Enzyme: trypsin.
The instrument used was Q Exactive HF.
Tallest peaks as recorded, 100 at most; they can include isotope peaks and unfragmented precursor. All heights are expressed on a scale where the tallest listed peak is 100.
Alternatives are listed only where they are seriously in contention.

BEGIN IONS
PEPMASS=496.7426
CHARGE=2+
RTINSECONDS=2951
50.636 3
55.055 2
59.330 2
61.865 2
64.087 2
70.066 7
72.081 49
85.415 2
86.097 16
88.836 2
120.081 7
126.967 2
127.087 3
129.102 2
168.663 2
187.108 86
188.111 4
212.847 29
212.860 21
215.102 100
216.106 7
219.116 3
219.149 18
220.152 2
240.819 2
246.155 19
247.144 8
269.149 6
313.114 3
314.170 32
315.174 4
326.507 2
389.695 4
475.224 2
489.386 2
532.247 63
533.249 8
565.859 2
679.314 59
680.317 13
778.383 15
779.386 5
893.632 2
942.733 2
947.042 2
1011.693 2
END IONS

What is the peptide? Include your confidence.
#1 DVVFGNDAR (99%)

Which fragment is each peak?
246.155 [y2], 475.224 [y4], 532.247 [y5], 679.314 [y6], 778.383 [y7], 389.695 [y7++], 215.102 [b2], 314.170 [b3], 187.108 [a2], 219.149 [int(VF-CO)], 247.144 [int(VF)], 72.081 [immonium V], 120.081 [immonium F], 188.111 [a2 iso1], 216.106 [b2 iso1], 220.152 [int(VF-CO) iso1], 315.174 [b3 iso1], 533.249 [y5 iso1], 680.317 [y6 iso1], 779.386 [y7 iso1]

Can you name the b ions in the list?
b2 and b3.

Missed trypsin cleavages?
No site was missed.

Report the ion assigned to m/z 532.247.
The annotation at m/z 532.247 is y5, which stands for the last 5 residues (GNDAR), charge 1+.

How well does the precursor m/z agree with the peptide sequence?
The calculated m/z equals 496.7434; accordingly, the error equals -1.7 ppm.